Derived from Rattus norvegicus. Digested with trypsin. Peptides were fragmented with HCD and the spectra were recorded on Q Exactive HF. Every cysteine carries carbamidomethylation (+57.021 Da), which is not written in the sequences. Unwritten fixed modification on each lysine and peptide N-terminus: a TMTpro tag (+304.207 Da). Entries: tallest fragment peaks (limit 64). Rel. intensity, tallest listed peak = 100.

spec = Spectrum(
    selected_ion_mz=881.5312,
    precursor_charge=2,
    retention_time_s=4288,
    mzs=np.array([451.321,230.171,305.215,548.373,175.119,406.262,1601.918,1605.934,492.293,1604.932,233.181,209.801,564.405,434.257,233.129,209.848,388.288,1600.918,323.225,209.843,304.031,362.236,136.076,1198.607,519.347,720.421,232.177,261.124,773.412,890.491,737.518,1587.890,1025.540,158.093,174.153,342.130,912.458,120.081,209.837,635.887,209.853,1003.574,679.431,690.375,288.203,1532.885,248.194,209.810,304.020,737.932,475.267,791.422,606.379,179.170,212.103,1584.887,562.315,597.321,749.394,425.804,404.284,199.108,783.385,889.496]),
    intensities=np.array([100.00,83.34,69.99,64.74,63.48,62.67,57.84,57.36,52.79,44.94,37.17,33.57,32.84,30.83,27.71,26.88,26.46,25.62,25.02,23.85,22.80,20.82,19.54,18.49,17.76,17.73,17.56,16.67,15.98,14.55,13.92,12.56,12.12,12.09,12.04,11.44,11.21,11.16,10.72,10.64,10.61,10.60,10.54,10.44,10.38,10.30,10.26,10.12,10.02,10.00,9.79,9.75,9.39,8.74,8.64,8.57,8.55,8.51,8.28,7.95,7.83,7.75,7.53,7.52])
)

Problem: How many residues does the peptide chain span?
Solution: Residue count: 9.

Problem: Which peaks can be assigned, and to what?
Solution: {"175.119": "y1 +R", "288.203": "y2 +I", "492.293": "y4 +FG", "749.394": "y6 +QE", "912.458": "y7 +Y", "1025.540": "y8 +L", "737.518": "b1 +K", "635.887": "b5^2+", "737.932": "b7^2+ +FG", "158.093": "y1-NH3", "475.267": "y4-NH3", "120.081": "immonium F", "136.076": "immonium Y", "305.215": "intact tag"}

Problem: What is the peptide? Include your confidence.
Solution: KLYQEFGIR
Reliability: near certain

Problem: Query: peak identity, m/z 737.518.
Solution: Identity of m/z 737.518: b1 - the first residue (K), charge 1+.

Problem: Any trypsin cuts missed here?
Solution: The count is 1, after K1.

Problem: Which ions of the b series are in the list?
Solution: b1, b5 and b7.

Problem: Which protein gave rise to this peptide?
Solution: Mitochondrial carnitine/acylcarnitine carrier protein (Slc25a20, P97521), residues 158 to 166.